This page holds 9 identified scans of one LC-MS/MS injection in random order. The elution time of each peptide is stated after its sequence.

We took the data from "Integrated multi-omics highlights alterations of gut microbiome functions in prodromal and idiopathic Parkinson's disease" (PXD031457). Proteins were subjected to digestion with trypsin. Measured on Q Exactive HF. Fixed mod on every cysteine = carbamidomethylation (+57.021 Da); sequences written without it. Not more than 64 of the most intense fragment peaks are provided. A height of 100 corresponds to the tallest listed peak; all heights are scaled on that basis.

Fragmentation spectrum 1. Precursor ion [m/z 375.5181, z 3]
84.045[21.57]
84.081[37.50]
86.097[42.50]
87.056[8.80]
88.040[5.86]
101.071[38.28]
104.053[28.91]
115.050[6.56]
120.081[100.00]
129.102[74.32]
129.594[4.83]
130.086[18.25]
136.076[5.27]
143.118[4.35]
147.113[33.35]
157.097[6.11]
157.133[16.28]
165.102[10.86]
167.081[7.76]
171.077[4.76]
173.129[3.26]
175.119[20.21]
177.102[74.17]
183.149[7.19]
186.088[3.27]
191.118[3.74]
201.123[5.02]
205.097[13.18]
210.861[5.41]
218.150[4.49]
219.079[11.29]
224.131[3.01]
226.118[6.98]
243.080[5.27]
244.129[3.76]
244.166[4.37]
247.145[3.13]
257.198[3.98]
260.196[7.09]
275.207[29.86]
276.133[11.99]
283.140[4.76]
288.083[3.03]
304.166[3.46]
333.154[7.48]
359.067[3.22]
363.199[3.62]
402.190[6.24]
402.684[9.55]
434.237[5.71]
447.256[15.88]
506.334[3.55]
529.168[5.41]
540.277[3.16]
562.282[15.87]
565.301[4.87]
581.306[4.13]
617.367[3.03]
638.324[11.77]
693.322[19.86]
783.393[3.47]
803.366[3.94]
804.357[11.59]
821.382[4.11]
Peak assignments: 147.113 is y1; 275.207 is y2; 447.256 is y4; 224.131 is y4^2; 562.282 is y5; 693.322 is y6; 821.382 is y7; 157.097 is b2; 304.166 is b3; 130.086 is y1-17; 257.198 is y2-18; 129.594 is y2-17^2; 803.366 is y7-18; 804.357 is y7-17; 402.190 is y7-18^2; 402.684 is y7-17^2; 129.102 is a2; 177.102 is internal-GF-28; 205.097 is internal-GF; 244.129 is internal-DK; 276.133 is internal-FQ; 288.083 is internal-DGD; 333.154 is internal-GFQ; 84.045 is imm. Q-17; 84.081 is imm. K-17; 88.040 is imm. D; 101.071 is imm. Q; 104.053 is imm. M; 120.081 is imm. F
Best candidate: VGFQMDGDKK
Probability: 99%
tR = 38.7 min

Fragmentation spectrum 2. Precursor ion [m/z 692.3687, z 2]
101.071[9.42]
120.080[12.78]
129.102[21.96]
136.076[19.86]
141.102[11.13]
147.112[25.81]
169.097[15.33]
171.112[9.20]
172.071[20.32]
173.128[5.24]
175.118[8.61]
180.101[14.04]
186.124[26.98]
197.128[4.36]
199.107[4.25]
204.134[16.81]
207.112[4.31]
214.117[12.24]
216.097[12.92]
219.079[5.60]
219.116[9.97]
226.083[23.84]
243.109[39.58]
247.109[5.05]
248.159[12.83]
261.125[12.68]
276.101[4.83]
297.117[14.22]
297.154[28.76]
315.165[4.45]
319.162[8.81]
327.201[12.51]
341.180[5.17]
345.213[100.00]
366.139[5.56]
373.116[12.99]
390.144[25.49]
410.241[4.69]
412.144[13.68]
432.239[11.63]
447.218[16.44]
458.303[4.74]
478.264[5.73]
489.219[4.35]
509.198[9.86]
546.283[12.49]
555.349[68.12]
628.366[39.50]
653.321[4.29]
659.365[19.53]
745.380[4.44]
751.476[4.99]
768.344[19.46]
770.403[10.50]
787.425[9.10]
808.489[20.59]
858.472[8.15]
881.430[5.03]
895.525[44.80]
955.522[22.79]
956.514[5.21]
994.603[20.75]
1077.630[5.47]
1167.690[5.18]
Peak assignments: 147.112 is y1; 248.159 is y2; 345.213 is y3; 458.303 is y4; 555.349 is y5; 751.476 is y7; 808.489 is y8; 895.525 is y9; 994.603 is y10; 172.071 is b2; 243.109 is b3; 390.144 is b4; 489.219 is b5; 129.102 is y1-18; 327.201 is y3-18; 1077.630 is y11-64; 226.083 is b3-17; 373.116 is b4-17; 171.112 is internal-PT-28; 197.128 is internal-PV; 199.107 is internal-PT; 219.079 is internal-AM(+15.99); 219.116 is internal-M(+15.99)V-28; 247.109 is internal-M(+15.99)V; 276.101 is internal-GAM(+15.99); 341.180 is internal-VSGP
Best candidate: NGAM(+15.99)VSGPVPLPTK
Probability: 99%
tR = 64.2 min

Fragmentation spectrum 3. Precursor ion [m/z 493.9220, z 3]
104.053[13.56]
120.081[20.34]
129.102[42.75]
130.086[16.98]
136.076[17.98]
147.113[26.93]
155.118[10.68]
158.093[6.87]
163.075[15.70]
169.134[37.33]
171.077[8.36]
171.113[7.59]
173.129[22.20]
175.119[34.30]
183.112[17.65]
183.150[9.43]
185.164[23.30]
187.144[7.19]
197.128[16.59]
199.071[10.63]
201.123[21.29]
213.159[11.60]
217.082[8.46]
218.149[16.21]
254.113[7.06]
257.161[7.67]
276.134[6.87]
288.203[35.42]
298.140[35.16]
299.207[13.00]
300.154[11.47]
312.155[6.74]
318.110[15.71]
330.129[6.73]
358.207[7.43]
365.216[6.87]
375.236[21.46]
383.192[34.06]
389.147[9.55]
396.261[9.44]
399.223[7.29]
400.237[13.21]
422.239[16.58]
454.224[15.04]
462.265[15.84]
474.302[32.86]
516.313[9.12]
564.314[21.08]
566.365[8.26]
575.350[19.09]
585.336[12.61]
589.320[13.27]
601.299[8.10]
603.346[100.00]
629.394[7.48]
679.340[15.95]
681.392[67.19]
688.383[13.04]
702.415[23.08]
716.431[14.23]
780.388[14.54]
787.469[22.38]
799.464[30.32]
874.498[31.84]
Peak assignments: 147.113 is y1; 218.149 is y2; 365.216 is y3; 183.112 is y3^2; 422.239 is y4; 564.314 is y6; 679.340 is y7; 780.388 is y8; 213.159 is b2; 399.223 is b4; 601.299 is b6; 129.102 is y1-18; 130.086 is y1-17; 201.123 is y2-17; 185.164 is a2; 276.134 is internal-AGF; 300.154 is internal-LAD; 318.110 is internal-ADM; 389.147 is internal-ADMA; 104.053 is imm. M; 120.081 is imm. F
Best candidate: VLADMAVTDAAGFAK
Probability: 99%
Further peaks fit a co-eluting peptide: KVAPLGDPVEVTVR, 3+, precursor 493.96. Ions: 175.119 is y1; 299.207 is b3; 375.236 is y3; 396.261 is b4; 474.302 is y4; 566.365 is b6; 603.346 is y5; 681.392 is b7; 702.415 is y6; 799.464 is y7
tR = 96.6 min

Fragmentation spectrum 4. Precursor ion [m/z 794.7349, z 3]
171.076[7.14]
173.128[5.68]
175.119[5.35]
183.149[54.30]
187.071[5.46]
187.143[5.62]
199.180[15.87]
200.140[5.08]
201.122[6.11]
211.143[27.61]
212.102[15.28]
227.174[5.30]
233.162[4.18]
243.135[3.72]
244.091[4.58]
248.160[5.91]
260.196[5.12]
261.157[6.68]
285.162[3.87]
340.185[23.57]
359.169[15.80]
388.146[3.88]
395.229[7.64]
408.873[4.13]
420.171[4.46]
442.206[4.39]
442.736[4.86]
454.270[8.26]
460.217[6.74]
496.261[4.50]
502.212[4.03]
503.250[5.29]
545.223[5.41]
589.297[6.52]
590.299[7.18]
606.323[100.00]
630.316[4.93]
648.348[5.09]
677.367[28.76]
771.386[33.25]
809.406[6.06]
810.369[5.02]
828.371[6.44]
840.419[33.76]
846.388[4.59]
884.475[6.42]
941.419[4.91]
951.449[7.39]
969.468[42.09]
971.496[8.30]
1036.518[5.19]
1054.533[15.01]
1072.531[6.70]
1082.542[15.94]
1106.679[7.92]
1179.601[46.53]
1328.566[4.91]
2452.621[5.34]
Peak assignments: 248.160 is y2; 395.229 is y3; 606.323 is y5; 677.367 is y6; 840.419 is y7; 969.468 is y8; 1082.542 is y9; 1179.601 is y10; 590.299 is y10^2; 227.174 is b2; 771.386 is b7; 884.475 is b8; 442.736 is b8^2; 971.496 is b9; 1072.531 is b10; 589.297 is y5-17; 951.449 is y8-18; 1054.533 is b10-18; 199.180 is a2; 173.128 is internal-IS-28; 183.149 is internal-PI-28; 187.071 is internal-GE; 201.122 is internal-IS; 211.143 is internal-PI; 212.102 is internal-PN; 243.135 is internal-IE; 340.185 is internal-PIE; 359.169 is internal-PNF; 460.217 is internal-PNFT; 503.250 is internal-PIEY
Best candidate: ILKDGEDISTMPIEYAPNFTK
Probability: 99%
tR = 110.0 min

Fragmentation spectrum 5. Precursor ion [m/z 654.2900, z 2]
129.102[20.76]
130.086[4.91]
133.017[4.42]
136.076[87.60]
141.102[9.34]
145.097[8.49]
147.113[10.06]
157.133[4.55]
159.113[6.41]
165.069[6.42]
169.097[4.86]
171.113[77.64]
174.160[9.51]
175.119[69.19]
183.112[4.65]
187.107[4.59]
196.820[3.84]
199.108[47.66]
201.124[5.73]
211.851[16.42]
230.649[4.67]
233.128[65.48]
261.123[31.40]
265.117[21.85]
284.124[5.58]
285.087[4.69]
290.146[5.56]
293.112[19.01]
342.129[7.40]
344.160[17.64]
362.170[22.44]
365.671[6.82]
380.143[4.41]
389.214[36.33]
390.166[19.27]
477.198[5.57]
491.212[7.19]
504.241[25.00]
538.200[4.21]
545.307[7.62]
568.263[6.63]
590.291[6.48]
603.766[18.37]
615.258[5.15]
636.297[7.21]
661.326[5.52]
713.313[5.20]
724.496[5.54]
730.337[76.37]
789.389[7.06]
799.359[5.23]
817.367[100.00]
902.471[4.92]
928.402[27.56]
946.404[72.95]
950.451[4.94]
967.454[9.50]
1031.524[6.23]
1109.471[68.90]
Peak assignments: 175.119 is y1; 290.146 is y2; 389.214 is y3; 504.241 is y4; 730.337 is y6; 365.671 is y6^2; 817.367 is y7; 946.404 is y8; 1109.471 is y9; 603.766 is y10^2; 199.108 is b2; 362.170 is b3; 491.212 is b4; 713.313 is y6-17; 799.359 is y7-18; 928.402 is y8-18; 344.160 is b3-18; 171.113 is a2; 233.128 is internal-PY-28; 261.123 is internal-PY; 265.117 is internal-YE-28; 293.112 is internal-YE; 342.129 is internal-PED; 380.143 is internal-YES; 390.166 is internal-PYE; 477.198 is internal-PYES; 136.076 is imm. Y
Best candidate: TPYESPEDVDR
Probability: 99%
tR = 42.7 min

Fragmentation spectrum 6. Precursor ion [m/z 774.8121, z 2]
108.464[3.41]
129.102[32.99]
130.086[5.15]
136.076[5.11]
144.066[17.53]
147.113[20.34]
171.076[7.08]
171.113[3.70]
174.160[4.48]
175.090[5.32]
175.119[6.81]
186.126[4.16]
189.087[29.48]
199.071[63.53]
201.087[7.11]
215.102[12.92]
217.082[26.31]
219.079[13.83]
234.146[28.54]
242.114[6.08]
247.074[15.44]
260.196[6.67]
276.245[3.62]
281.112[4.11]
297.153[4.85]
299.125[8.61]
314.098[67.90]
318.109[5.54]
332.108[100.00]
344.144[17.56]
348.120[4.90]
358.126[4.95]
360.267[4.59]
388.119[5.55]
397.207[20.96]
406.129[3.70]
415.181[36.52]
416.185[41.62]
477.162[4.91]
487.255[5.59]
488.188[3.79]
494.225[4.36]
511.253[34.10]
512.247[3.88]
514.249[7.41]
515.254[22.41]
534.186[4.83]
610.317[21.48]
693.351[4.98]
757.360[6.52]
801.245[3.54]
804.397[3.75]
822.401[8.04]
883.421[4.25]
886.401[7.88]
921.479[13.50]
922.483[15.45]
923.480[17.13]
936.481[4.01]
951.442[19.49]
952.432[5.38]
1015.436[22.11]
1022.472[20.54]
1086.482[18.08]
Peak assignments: 147.113 is y1; 234.146 is y2; 397.207 is y3; 511.253 is y4; 610.317 is y5; 757.360 is y6; 886.401 is y7; 1015.436 is y8; 1086.482 is y9; 217.082 is b2; 332.108 is b3; 534.186 is b5; 129.102 is y1-18; 130.086 is y1-17; 494.225 is y4-17; 693.351 is y6-64; 822.401 is y7-64; 951.442 is y8-64; 1022.472 is y9-64; 199.071 is b2-18; 314.098 is b3-18; 189.087 is a2; 201.087 is internal-AE; 219.079 is internal-DM-28; 247.074 is internal-DM; 318.109 is internal-DMA; 348.120 is internal-TDM; 388.119 is internal-EEM(+15.99)-18; 406.129 is internal-EEM(+15.99); 477.162 is internal-AEEM(+15.99); 136.076 is imm. Y
Best candidate: DTDMAEEM(+15.99)VNYSK
Probability: 99%
tR = 47.2 min

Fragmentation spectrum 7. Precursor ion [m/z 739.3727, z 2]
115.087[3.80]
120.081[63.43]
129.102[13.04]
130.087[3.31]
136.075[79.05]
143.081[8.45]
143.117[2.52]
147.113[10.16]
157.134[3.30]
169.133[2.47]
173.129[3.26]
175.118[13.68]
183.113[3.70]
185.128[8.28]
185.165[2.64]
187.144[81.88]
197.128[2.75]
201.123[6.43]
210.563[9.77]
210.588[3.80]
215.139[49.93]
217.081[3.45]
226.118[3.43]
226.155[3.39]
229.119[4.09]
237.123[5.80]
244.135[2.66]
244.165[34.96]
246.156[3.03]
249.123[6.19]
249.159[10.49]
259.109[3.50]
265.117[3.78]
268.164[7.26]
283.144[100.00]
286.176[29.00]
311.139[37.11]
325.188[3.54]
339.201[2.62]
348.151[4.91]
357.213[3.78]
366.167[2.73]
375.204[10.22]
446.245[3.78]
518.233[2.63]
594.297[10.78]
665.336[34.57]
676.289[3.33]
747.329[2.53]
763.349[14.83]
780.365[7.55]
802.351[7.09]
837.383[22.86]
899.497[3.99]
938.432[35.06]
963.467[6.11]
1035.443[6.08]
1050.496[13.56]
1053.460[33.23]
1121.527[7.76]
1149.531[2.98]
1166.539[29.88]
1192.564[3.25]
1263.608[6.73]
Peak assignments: 147.113 is y1; 244.165 is y2; 375.204 is y3; 446.245 is y4; 763.349 is y7; 963.467 is y9; 1050.496 is y10; 1121.527 is y11; 1192.564 is y12; 1263.608 is y13; 215.139 is b2; 286.176 is b3; 357.213 is b4; 129.102 is y1-18; 130.087 is y1-17; 226.155 is y2-18; 197.128 is b2-18; 268.164 is b3-18; 339.201 is b4-18; 187.144 is a2
Best candidate: TLAAASSLGMEAMPK
Probability: 99%
Further peaks fit a co-eluting peptide: FYLDTGDASNFAR, 2+, precursor 738.84. Ions: 175.118 is y1; 246.156 is y2; 311.139 is b2; 594.297 is y5; 665.336 is y6; 780.365 is y7; 837.383 is y8; 938.432 is y9; 1053.460 is y10; 1166.539 is y11
tR = 88.7 min

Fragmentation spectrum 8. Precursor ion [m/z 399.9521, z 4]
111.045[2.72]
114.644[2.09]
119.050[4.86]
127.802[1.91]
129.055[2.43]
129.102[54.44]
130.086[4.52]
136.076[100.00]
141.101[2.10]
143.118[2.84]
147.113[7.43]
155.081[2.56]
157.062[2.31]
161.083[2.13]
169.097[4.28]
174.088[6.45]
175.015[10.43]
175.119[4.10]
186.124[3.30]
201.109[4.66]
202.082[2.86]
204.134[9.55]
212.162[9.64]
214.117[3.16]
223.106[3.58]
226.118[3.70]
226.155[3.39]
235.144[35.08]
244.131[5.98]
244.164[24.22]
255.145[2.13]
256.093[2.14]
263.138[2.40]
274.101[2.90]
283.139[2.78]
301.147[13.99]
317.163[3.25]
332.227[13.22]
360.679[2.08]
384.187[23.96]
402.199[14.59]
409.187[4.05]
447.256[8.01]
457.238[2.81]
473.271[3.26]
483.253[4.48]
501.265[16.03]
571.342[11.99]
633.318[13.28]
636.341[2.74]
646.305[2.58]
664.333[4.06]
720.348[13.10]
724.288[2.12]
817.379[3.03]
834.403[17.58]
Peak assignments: 147.113 is y1; 204.134 is y2; 332.227 is y3; 447.256 is y4; 633.318 is y6; 317.163 is y6^2; 720.348 is y7; 360.679 is y7^2; 834.403 is y8; 186.124 is b2; 301.147 is b3; 402.199 is b4; 501.265 is b5; 664.333 is b6; 129.102 is y1-18; 130.086 is y1-17; 817.379 is y8-17; 409.187 is y8-17^2; 169.097 is b2-17; 283.139 is b3-18; 384.187 is b4-18; 483.253 is b5-18; 473.271 is a5; 174.088 is internal-NS-28; 202.082 is internal-NS; 214.117 is internal-VN; 235.144 is internal-VY-28; 244.131 is internal-DK; 256.093 is internal-GDT-18; 263.138 is internal-VY; 274.101 is internal-GDT; 136.076 is imm. Y
Best candidate: KGDTVYVNSGEDKGK
Probability: 99%
tR = 23.8 min

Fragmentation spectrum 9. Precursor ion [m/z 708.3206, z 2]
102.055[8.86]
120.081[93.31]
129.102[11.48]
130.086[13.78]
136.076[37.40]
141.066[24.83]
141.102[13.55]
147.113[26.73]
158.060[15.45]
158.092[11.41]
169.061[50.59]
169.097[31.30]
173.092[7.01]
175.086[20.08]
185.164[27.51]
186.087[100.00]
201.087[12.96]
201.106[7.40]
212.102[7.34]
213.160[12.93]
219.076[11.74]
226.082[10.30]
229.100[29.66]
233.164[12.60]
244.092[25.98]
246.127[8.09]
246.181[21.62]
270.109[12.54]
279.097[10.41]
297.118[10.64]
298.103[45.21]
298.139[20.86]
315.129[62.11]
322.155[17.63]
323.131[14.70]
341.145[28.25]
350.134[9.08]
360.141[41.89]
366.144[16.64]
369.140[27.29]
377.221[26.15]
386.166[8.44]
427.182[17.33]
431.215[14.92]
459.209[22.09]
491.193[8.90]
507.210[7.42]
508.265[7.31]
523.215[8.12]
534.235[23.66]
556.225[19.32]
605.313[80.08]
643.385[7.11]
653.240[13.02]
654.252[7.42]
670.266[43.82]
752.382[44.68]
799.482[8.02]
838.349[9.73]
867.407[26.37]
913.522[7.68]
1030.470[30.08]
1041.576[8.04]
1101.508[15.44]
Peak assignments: 147.113 is y1; 246.181 is y2; 377.221 is y3; 508.265 is y4; 605.313 is y5; 752.382 is y6; 867.407 is y7; 1030.470 is y8; 1101.508 is y9; 186.087 is b2; 315.129 is b3; 386.166 is b4; 129.102 is y1-18; 130.086 is y1-17; 169.061 is b2-17; 297.118 is b3-18; 298.103 is b3-17; 369.140 is b4-17; 158.092 is a2; 173.092 is internal-EA-28; 201.087 is internal-EA; 201.106 is internal-PM-28; 226.082 is internal-NE-18; 229.100 is internal-PM; 244.092 is internal-NE; 279.097 is internal-YD; 350.134 is internal-AYD; 360.141 is internal-PMM; 459.209 is internal-PMMV; 491.193 is internal-DFPM; 507.210 is internal-FPMM; 523.215 is internal-YDFP; 102.055 is imm. E; 120.081 is imm. F; 136.076 is imm. Y
Best candidate: ANEAYDFPMMVK
Probability: 99%
tR = 98.3 min